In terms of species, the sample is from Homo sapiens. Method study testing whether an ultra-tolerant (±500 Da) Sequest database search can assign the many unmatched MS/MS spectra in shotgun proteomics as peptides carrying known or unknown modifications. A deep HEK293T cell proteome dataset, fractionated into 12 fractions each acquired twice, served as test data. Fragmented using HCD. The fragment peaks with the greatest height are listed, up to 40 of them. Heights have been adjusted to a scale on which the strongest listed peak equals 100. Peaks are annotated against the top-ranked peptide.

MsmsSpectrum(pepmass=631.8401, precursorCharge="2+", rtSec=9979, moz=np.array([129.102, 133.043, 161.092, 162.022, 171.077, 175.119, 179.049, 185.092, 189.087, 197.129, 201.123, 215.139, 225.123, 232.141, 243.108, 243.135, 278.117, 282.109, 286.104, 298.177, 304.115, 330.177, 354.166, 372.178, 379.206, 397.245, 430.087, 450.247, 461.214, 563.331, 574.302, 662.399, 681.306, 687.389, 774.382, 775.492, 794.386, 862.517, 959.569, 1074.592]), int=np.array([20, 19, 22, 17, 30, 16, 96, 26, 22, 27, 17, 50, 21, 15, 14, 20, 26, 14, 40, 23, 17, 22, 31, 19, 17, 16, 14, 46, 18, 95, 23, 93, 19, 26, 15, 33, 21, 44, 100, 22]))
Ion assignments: 959.569 -> y9 | 563.331 -> y5 | 662.399 -> y6 | 450.247 -> y4 | 862.517 -> y8 | 286.104 -> b3-H2O | 171.077 -> b2-H2O | 185.092 -> int PS | 298.177 -> int PSL | 189.087 -> b2 | 1074.592 -> y10 | 161.092 -> a2 | 379.206 -> y3 | 201.123 -> int SL | 304.115 -> b3 | 397.245 -> int PSLV | 175.119 -> y1 | 232.141 -> y2
ID: TSDPSLVIAFGR (99%)
Elemental formula: C56H91N15O18
Theoretical neutral mass: 1261.6667 Da
Precursor error: -0.8 ppm
Intensity explained: 54%
Cleavages seen: 9 of 11
Protein: Lysosome-associated membrane glycoprotein 1 (LAMP1, P11279)
Organism: Homo sapiens